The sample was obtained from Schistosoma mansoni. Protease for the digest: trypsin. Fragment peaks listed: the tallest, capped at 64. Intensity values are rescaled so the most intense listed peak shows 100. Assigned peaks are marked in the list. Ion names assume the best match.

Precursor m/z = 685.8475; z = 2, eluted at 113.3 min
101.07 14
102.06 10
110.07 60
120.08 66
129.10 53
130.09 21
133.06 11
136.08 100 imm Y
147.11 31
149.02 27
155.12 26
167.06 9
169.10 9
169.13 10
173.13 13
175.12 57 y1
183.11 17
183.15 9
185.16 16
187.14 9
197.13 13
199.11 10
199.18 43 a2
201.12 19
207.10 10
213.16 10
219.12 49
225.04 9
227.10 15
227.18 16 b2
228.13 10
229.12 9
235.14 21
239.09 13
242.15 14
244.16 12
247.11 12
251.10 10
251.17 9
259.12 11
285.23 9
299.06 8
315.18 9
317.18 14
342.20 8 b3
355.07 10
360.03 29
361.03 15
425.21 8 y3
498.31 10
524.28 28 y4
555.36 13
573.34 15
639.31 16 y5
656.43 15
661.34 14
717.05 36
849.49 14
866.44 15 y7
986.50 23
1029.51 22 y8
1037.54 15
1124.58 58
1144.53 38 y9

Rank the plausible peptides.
{"ILDYNLDVSYR": "high, 99%"}

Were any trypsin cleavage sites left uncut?
Zero.

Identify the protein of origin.
Bestrophin homolog (A0A5K4EY29), residues 446 to 456 (shared; other genes: 2).

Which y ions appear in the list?
y1, y3, y4, y5, y7, y8 and y9.